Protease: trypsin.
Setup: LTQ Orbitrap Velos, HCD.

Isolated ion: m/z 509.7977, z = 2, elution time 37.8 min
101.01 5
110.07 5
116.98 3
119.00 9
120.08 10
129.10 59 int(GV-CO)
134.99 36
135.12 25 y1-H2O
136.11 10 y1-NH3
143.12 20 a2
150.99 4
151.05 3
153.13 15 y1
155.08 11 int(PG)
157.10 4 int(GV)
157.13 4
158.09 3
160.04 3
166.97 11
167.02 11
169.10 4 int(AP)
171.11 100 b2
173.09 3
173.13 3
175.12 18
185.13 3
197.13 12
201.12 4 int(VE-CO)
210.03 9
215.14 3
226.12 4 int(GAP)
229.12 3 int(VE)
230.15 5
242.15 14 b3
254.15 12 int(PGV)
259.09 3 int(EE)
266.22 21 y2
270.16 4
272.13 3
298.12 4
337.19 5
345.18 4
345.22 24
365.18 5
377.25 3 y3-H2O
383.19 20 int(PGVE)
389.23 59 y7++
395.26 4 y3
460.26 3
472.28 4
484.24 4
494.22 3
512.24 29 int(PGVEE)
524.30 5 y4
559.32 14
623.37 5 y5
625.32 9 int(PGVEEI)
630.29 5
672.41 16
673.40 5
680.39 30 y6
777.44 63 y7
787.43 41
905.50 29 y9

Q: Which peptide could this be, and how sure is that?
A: IGAPGVEEIK(+6)
Confidence: 99%

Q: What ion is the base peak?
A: m/z 171.11: b2, the first 2 residues (IG), charge 1+.

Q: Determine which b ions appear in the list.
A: b2 and b3.